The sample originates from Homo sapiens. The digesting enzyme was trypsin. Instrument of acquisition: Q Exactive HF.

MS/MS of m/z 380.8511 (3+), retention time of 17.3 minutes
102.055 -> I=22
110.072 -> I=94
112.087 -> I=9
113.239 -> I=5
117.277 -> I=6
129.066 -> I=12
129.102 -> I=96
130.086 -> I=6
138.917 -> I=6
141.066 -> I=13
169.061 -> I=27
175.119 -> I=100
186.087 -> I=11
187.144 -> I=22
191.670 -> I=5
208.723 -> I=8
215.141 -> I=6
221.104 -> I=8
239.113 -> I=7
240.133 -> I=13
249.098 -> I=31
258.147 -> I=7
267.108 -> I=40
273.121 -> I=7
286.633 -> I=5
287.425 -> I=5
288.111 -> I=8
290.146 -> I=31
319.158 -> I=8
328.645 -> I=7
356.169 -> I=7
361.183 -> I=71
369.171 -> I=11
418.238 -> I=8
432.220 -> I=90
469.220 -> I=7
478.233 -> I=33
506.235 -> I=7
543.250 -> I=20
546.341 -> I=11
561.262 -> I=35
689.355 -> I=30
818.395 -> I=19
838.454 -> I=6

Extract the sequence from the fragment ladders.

The precursor, m/z 380.8511 with charge state 3+, has neutral mass 1139.531 Da.

The y series is read from the C-terminus and starts from water plus a proton (19.018):
y1 175.119: +156.101 = R
y2 290.146: +115.027 = D
y3 361.183: +71.037 = A
y4 432.220: +71.037 = A
y5 561.262: +129.042 = E
y6 689.355: +128.093 = K
y7 818.395: +129.040 = E
Between the last y ion and the whole peptide (MH+): 322.14 = an unread stretch

Partial sequence: <322.14>EKEAADR.

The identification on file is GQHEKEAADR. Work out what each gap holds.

322.14 = GQH (calculated 322.139)
The peptide's calculated mass is 1139.532 Da.

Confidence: high, 99%
Peak labels: 175.119 -> y1; 290.146 -> y2; 361.183 -> y3; 432.220 -> y4; 561.262 -> y5; 689.355 -> y6; 818.395 -> y7; 478.233 -> y8²⁺; 319.158 -> y8³⁺; 186.087 -> b2; 273.121 -> y2-NH3; 543.250 -> y5-H2O; 169.061 -> b2-NH3; 239.113 -> internal HE-CO; 240.133 -> internal EK-H2O; 249.098 -> internal HE-H2O; 258.147 -> internal EK; 267.108 -> internal HE; 102.055 -> E immonium; 110.072 -> H immonium; 112.087 -> R-NH3 immonium